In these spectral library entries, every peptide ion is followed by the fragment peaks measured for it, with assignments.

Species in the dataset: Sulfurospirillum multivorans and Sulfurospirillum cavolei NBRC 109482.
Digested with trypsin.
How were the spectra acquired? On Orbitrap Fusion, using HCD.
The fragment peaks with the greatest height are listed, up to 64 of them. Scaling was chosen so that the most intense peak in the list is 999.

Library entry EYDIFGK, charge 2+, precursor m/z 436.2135
[
129.102;286 y1-H2O
130.086;129 y1-NH3
136.076;467 Y immonium
141.102;24
147.113;302 y1
153.066;35
169.097;16
173.129;27
175.119;32
177.102;15 internal-FG-CO
183.113;18
186.124;155 y2-H2O
187.108;50 y2-NH3
195.088;20
199.108;24
199.181;16
201.124;243 internal-DI-CO
202.087;82
204.134;906 y2
205.097;25 internal-FG
217.137;37
220.097;28
227.103;23
229.119;99 internal-DI
232.141;49
233.165;35 internal-IF-CO
239.114;59
244.166;37
247.108;892
261.160;14 internal-IF
265.118;253 a2
272.161;14
275.103;236 b2-H2O
279.098;33 internal-YD
288.203;20
333.192;19 y3-H2O
346.177;20
347.229;20
351.203;999 y3
361.184;37
362.135;17
376.187;20 internal-DIF
379.218;35
390.130;173 b3-H2O
392.182;14 internal-YDI
409.220;16
428.726;19
433.209;13 internal-DIFG
457.209;18
458.237;107
464.287;184 y4
475.219;65
519.778;25
528.784;33
530.330;19
561.304;23 y5-H2O
562.287;13 y5-NH3
579.315;400 y5
628.404;21
659.374;17
660.377;27
742.379;32 y6
757.430;18
818.454;18
]
Confidence: 99%

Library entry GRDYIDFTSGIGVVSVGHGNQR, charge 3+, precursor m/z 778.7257
[
110.071;55 H immonium
120.081;101 F immonium
129.102;105
136.076;75 Y immonium
147.113;64
173.454;47
175.119;77 y1
199.181;129
227.175;133
242.150;136
256.166;113 internal-GVV
284.197;51
298.212;219
306.154;61 y5^2+
327.239;92
334.665;56 y6^2+
341.255;95
355.234;321
369.250;328
384.199;43 y7^2+
397.281;56
423.297;60
427.715;88 y8^2+
440.323;123
468.318;107
474.242;127 y4
477.249;108 y9^2+
516.314;51
545.285;175
547.749;69 b10-H2O^2+
555.294;66 y11^2+
579.318;60
605.305;40 b5
611.302;100 y5
641.807;57 b12^2+
668.323;365 y6
720.332;142 b6
767.392;164 y7
772.723;59 parent-H2O^3+
808.386;49
813.484;61
823.441;48
829.469;41
840.484;70
854.424;453 y8
867.401;79 b7
953.492;346 y9
968.446;42 b8
990.018;36
1025.564;321
1045.536;43
1052.564;57 y10
1054.548;47
1068.568;45
1071.551;42
1089.562;999
1109.582;227 y11
1112.502;247 b10
1188.632;60
1197.593;38 a11
1225.586;54 b11
1269.643;40
1282.608;166 b12
1381.677;56 b13
]
Confidence: 99%